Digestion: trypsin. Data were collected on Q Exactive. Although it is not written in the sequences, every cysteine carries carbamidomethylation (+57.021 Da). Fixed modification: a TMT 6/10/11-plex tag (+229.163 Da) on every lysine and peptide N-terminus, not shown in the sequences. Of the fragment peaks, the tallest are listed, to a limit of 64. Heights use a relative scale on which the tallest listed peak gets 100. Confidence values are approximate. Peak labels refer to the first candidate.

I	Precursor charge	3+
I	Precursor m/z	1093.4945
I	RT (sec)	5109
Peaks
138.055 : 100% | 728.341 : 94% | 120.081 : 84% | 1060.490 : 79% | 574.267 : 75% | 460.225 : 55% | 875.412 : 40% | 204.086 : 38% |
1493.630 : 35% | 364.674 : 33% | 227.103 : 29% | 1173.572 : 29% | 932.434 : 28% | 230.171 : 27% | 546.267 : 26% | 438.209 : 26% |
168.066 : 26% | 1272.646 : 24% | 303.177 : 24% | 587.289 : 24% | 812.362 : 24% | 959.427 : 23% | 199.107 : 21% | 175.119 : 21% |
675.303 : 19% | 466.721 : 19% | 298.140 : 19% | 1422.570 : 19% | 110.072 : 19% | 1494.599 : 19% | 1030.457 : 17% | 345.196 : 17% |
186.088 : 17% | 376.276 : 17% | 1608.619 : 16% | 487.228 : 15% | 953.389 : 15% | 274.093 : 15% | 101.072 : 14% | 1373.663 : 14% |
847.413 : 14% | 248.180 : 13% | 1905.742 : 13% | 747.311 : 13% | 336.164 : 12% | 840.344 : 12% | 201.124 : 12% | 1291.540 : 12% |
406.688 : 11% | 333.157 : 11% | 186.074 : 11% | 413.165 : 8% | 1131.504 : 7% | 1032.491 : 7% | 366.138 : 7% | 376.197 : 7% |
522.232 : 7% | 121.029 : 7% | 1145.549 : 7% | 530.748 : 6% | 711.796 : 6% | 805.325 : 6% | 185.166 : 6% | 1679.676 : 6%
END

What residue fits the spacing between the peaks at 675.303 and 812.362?
The gap comes to 137.059. The residue that fits is histidine (H), residue mass 137.059.

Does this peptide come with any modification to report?
Negative.

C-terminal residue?
Arginine, i.e. R.

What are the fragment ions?
101.072: Q immonium | 110.072: H immonium | 120.081: F immonium | 175.119: y1 | 186.088: internal-GQ | 199.107: internal-TP | 201.124: internal-VT | 227.103: internal-PE | 230.171: cleaved tag | 298.140: internal-PEA | 303.177: y2 | 333.157: internal-FGQ | 345.196: b1 | 406.688: y6++ | 413.165: internal-PEAD | 460.225: b2 | 487.228: internal-PGFGQ | 546.267: y4 | 574.267: b3 | 675.303: y5 | 711.796: y11++ | 728.341: b5 | 747.311: y12++ | 812.362: y6 | 840.344: y14++ | 847.413: a6 | 875.412: b6 | 932.434: b7 | 953.389: y16++ | 959.427: y7 | 1030.457: y8 | 1032.491: a8 | 1060.490: b8 | 1131.504: y9 | 1173.572: b9 | 1272.646: b10 | 1291.540: y10 | 1373.663: b11 | 1422.570: y11 | 1493.630: y12 | 1679.676: y14

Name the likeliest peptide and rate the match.
DDNPGFGQLVTPEADAMCTAFHENEQR - near certain, 99%